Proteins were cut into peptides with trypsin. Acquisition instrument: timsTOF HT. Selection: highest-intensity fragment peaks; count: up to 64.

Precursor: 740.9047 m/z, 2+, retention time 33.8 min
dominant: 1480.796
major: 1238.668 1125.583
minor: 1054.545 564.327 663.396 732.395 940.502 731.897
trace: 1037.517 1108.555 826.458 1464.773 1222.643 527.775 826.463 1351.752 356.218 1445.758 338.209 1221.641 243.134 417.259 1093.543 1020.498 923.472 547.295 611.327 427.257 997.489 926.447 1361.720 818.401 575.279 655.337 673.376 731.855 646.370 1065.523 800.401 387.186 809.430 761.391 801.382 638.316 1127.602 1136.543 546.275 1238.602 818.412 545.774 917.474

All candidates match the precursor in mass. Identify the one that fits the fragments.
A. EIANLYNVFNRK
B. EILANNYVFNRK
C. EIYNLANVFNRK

Choice B (EILANNYVFNRK). The b and y ion matches total 9 for A, 16 for B and 8 for C.

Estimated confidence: high, 99%
Fragment assignments:
243.134 → b2
338.209 → b3-H2O
356.218 → b3
417.259 → y3
427.257 → b4
527.775 → y8^2
547.295 → y4-NH3
564.327 → y4
611.327 → y10-NH3^2
638.316 → b6-NH3
646.370 → y5-NH3
655.337 → b6
663.396 → y5
731.897 → parent-H2O^2
732.395 → parent-H2O^2 iso1
800.401 → b7-H2O
801.382 → b7-NH3
809.430 → y6-NH3
818.401 → b7
826.458 → y6
917.474 → b8
923.472 → y7-NH3
940.502 → y7
1037.517 → y8-NH3
1054.545 → y8
1108.555 → y9-NH3
1125.583 → y9
1221.641 → y10-NH3
1238.668 → y10
1351.752 → y11
1480.796 → parent